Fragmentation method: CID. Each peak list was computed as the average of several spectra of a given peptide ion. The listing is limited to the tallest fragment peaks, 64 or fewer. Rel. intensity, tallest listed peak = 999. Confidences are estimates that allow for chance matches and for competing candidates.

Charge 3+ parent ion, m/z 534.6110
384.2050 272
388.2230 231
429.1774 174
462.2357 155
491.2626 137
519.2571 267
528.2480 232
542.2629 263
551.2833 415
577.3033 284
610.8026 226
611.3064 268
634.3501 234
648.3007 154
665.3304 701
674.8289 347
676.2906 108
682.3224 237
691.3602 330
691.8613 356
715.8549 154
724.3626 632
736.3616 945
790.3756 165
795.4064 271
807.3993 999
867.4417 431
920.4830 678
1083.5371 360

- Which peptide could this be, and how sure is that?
  GPVGAHYLAANYNVR, 99%

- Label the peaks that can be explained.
  388.22: y3, 429.18: internal GAHY, 462.24: internal PVGAH, 491.26: a6, 519.26: b6, 551.28: y4, 610.80: y10^2, 611.31: y10^2 isotope, 648.30: y5-NH3, 665.33: y5, 674.83: y12^2, 682.32: b7, 715.85: y13-NH3^2, 724.36: y13^2, 736.36: y6, 790.38: y7-NH3, 795.41: b8, 807.40: y7, 920.48: y8, 1083.54: y9